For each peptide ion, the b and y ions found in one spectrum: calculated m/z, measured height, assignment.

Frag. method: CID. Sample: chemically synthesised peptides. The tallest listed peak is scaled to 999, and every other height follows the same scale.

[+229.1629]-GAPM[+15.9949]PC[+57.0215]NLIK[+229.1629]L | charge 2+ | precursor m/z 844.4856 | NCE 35
358.23;333 b2+
489.36;333 y2+
543.83;166 y7++
602.32;333 b4+
665.87;166 y9++
778.94;999 b10++
1086.53;500 b8+
1330.74;333 y9+

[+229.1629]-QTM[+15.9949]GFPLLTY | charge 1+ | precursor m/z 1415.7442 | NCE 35
459.28;50 b2+
606.31;110 b3+
663.33;90 b4+
753.42;20 y6+
810.40;999 b5+
907.45;30 b6+
957.48;30 y8+
1020.54;410 b7+
1058.52;30 y9+
1133.62;809 b8+
1234.67;609 b9+

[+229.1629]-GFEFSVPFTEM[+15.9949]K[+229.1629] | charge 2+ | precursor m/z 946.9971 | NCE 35
563.30;300 b3+
710.37;200 b4+
797.40;400 b5+
896.47;999 b6+
997.52;799 y6+
1183.62;100 y8+
1330.69;200 y9+
1370.68;100 b10+

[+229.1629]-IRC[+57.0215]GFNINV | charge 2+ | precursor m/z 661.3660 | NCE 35
232.13;10 y2+
343.25;20 b1+
432.24;10 b5++
489.26;220 b6++
499.36;10 b2+
545.81;160 b7++
602.83;999 b8++
863.48;20 b5+
977.52;60 b6+
979.48;30 y8+
1090.60;50 b7+

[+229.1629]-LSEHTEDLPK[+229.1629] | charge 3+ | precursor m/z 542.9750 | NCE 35
237.17;50 y2++
343.25;10 b1+
348.70;20 b4++
376.28;90 y1+
399.22;70 b5++
415.74;10 y5++
430.29;10 b2+
463.74;120 b6++
466.27;20 y6++
473.33;999 y2+
521.26;689 b7++
534.80;30 y7++
559.33;20 b3+
577.80;879 b8++
586.41;100 y3+
626.32;30 b9++
642.84;20 y9++
696.39;70 b4+
701.44;100 y4+
830.48;50 y5+
931.53;20 y6+
1154.59;20 b8+

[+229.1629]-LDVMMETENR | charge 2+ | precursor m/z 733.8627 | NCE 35
289.16;384 y2+
343.25;179 b1+
458.28;999 b2+
519.25;512 y4+
557.35;230 b3+
648.29;77 y5+
688.39;359 b4+
779.34;154 y6+
819.43;256 b5+
910.38;256 y7+
948.47;640 b6+
1009.44;871 y8+
1049.52;154 b7+
1124.47;410 y9+
1178.56;538 b8+
1292.61;179 b9+

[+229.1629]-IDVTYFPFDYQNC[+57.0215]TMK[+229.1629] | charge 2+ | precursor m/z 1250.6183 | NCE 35
376.28;20 y1+
458.28;410 b2+
507.32;90 y2+
557.35;210 b3+
608.36;80 y3+
658.40;360 b4+
766.86;20 y10++
768.39;60 y4+
821.46;609 b5+
840.39;20 y11++
882.44;140 y5+
968.53;909 b6+
1010.50;120 y6+
1021.98;40 y14++
1065.58;40 b7+
1173.56;679 y7+
1212.65;100 b8+
1288.59;80 y8+
1327.68;440 b9+
1435.65;70 y9+
1490.74;40 b10+
1532.71;999 y10+
1618.80;60 b11+
1679.78;440 y11+
1732.84;30 b12+
1842.84;60 y12+
1892.87;10 b13+
1943.89;90 y13+

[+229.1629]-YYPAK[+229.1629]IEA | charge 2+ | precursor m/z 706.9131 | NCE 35
393.23;320 b1+
429.27;10 y6++
510.80;20 y7++
541.33;440 b5++
556.30;480 b2+
597.87;390 b6++
653.35;10 b3+
662.39;999 b7++
689.44;70 y4+
724.39;40 b4+
760.48;40 y5+
857.53;729 y6+
1020.59;340 y7+

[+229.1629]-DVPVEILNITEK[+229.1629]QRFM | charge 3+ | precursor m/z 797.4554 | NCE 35
345.20;346 b1+
444.27;307 b2+
469.78;154 y5++
541.32;38 b3+
581.29;77 y4+
584.82;115 y7++
640.39;154 b4+
641.36;154 y8++
698.38;577 y9++
754.93;307 y10++
769.43;807 b5+
811.47;307 y11++
875.99;38 y12++
882.51;269 b6+
905.54;154 b12++
938.54;115 y5+
969.57;115 b13++
974.05;999 y14++
995.60;154 b7+
1023.58;500 y15++
1067.59;77 y6+
1109.64;230 b8+
1168.63;192 y7+
1281.72;38 y8+
1395.76;77 y9+
1452.81;38 b11+
1508.85;38 y10+

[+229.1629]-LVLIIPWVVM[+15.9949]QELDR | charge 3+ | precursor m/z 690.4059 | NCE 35
290.15;90 y2+
330.67;10 y5++
343.25;30 b1+
403.23;80 y3+
404.19;40 y6++
442.32;20 b2+
453.72;50 y7++
503.26;50 y8++
532.27;120 y4+
555.41;290 b3+
644.82;999 y10++
660.33;150 y5+
668.49;360 b4+
701.36;40 y11++
757.91;30 y12++
781.57;769 b5+
807.37;90 y6+
814.45;20 y13++
863.98;10 y14++
906.43;140 y7+
1005.50;60 y8+
1064.71;40 b7+
1163.78;60 b8+
1191.58;20 y9+
1262.84;20 b9+
1288.64;60 y10+
1409.88;10 b10+

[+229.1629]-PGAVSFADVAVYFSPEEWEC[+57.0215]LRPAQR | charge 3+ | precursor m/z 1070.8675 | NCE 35
384.24;71 b2+
450.75;95 y7++
455.28;238 b3+
471.27;262 y4+
554.35;238 b4+
608.31;285 y9++
627.37;48 y5+
641.38;166 b5+
672.83;166 y10++
737.35;48 y11++
740.45;24 y6+
785.88;190 y12++
788.45;119 b6+
829.39;190 y13++
859.49;166 b7+
900.48;143 y7+
902.93;143 y14++
974.51;999 b8+
984.46;166 y15++
1029.53;190 y8+
1073.58;95 b9+
1119.04;951 y18++
1144.62;285 b10+
1176.56;166 y19++
1212.08;214 y20++
1215.61;95 y9+
1243.69;357 b11+
1285.61;214 y21++
1329.13;761 y22++
1344.65;48 y10+
1370.67;285 b22++
1378.66;262 y23++
1406.75;214 b12+
1414.18;119 y24++
1419.19;71 b23++
1442.69;238 y25++
1454.71;71 b24++
1473.69;24 y11+
1518.74;595 b25++
1553.82;262 b13+
1570.74;71 y12+
1640.85;262 b14+
1804.84;48 y14+
1866.95;71 b16+
1967.91;48 y15+
1995.99;71 b17+

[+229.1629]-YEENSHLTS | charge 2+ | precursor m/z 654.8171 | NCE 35
457.24;20 y4+
495.23;689 b6++
522.28;30 b2+
544.27;10 y5+
551.77;609 b7++
602.30;999 b8++
765.36;30 b4+
852.39;130 b5+
989.45;80 b6+